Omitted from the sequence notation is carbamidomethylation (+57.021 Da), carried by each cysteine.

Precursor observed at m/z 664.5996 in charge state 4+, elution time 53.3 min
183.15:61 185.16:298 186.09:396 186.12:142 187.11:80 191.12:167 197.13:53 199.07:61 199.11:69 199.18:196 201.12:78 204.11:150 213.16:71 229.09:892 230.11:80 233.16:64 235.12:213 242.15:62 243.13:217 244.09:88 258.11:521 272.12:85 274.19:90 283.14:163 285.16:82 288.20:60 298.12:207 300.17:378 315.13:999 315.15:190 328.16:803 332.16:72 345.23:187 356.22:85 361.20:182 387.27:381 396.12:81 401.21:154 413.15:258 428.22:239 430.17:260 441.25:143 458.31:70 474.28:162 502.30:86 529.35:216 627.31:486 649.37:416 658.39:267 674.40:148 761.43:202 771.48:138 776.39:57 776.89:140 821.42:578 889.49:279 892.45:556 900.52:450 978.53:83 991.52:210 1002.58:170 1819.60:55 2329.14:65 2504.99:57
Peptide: WQDPHPKPAYLFALVAGDFDVLR
ID confidence: very likely
PTMs: none
Calculated mass: 2654.3645 Da
Intensity explained: 25%
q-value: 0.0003
Peak identities: 244.09 = internal AGD | 288.20 = y2+ | 298.12 = b2-NH3+ | 315.15 = b2+ | 332.16 = internal PAY | 387.27 = y3+ | 413.15 = b3-NH3+ | 430.17 = b3+ | 502.30 = y4+ | 649.37 = y5+ | 776.39 = b13++ | 821.42 = y7+ | 892.45 = y8+ | 991.52 = y9+

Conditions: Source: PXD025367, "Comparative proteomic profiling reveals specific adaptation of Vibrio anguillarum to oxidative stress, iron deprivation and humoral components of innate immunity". Sample origin: Vibrio anguillarum. The protease used was trypsin. Tandem mass spectra were obtained on Q Exactive by means of HCD fragmentation.